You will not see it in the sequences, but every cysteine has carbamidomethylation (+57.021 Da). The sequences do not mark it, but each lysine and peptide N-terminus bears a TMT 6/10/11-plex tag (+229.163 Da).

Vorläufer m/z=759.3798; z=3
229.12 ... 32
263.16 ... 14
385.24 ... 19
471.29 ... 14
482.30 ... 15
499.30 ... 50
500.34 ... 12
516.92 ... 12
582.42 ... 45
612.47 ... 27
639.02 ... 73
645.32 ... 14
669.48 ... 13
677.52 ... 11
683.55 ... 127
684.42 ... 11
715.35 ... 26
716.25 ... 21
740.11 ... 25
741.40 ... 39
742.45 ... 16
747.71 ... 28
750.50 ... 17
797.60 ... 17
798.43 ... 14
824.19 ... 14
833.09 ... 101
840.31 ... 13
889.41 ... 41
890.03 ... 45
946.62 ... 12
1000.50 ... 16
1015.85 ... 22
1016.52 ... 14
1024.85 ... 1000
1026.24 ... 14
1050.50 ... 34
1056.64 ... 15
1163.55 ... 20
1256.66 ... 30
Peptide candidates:
#1 ICEDSSELLDSDALNRPL (prob. 99%)
Monoisotopic mass: 2275.1205 Da
Precursor neutral mass: 2275.118 Da
Order taken from the database: I1-E7, D10-S11, N15-R16, P17-L18
Interpreted peaks:
229.12 ... 32 [y2]
263.16 ... 14 [none]
385.24 ... 19 [none]
471.29 ... 14 [none]
482.30 ... 15 [none]
499.30 ... 50 [y4]
500.34 ... 12 [y4 isotope]
516.92 ... 12 [none]
582.42 ... 45 [b8 2+]
612.47 ... 27 [y5]
639.02 ... 73 [b9 2+]
645.32 ... 14 [none]
669.48 ... 13 [none]
677.52 ... 11 [none]
683.55 ... 127 [y6]
684.42 ... 11 [y6 isotope]
715.35 ... 26 [none]
716.25 ... 21 [none]
740.11 ... 25 [b11 2+]
741.40 ... 39 [none]
742.45 ... 16 [none]
747.71 ... 28 [none]
750.50 ... 17 [none]
797.60 ... 17 [none]
798.43 ... 14 [none]
824.19 ... 14 [none]
833.09 ... 101 [b13 2+]
840.31 ... 13 [none]
889.41 ... 41 [b14 2+]
890.03 ... 45 [none]
946.62 ... 12 [none]
1000.50 ... 16 [y9]
1015.85 ... 22 [none]
1016.52 ... 14 [none]
1024.85 ... 1000 [b16 2+]
1026.24 ... 14 [none]
1050.50 ... 34 [b7]
1056.64 ... 15 [none]
1163.55 ... 20 [b8]
1256.66 ... 30 [none]

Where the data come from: This one is from Rattus norvegicus. The sample: strain: Han Wistar (RjHan:WI); time: 12 weeks on diet; diet: CDAA and CSAA animals mixed in one TMT plex. Cleavage enzyme: trypsin. These are CID spectra acquired on Orbitrap Fusion Lumos. Fragment m/z values are accurate only to about 0.5.